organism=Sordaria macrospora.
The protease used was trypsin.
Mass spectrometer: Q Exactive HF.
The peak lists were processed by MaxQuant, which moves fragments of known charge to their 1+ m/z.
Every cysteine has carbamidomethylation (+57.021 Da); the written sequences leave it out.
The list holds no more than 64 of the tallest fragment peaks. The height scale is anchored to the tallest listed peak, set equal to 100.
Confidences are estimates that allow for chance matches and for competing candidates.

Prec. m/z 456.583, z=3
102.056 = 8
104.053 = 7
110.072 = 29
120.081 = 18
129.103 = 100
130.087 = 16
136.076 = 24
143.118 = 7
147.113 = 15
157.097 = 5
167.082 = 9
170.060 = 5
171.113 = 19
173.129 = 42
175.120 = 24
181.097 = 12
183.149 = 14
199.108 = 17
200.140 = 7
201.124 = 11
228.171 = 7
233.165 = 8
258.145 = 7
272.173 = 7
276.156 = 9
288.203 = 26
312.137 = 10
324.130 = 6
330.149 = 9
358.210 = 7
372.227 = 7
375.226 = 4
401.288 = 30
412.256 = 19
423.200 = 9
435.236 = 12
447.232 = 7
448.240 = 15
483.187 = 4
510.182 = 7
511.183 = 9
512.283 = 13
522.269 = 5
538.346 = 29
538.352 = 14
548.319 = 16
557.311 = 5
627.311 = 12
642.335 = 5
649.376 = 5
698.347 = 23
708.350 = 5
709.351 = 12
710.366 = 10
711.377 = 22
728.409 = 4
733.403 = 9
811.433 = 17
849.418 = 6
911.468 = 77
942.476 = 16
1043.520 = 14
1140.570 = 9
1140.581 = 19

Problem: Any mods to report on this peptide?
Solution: No reportable modification.

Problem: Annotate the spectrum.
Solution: 129.103 y1-H2O; 110.072 imm(H); 698.347 y6; 811.433 y7; 942.476 y8; 130.087 y1-NH3; 147.113 y1; 1043.520 y9; 512.283 y4; 627.311 y5; 312.137 int(PTM-H2O); 330.149 int(PTM); 276.156 y2; 423.200 int(ADHV); 1140.570 y10; 102.056 imm(E); 104.053 imm(M); 258.145 y2-H2O; 228.171 b2; 324.130 int(ADH); 522.269 y9^2+; 557.311 b5; 375.226 y3

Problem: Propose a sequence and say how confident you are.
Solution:
  KVPTMLADHVEK	99%

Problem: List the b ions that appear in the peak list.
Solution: b2 and b5.

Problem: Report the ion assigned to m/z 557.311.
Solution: The peak at m/z 557.311 is b5: the first 5 residues (KVPTM), charge 1+.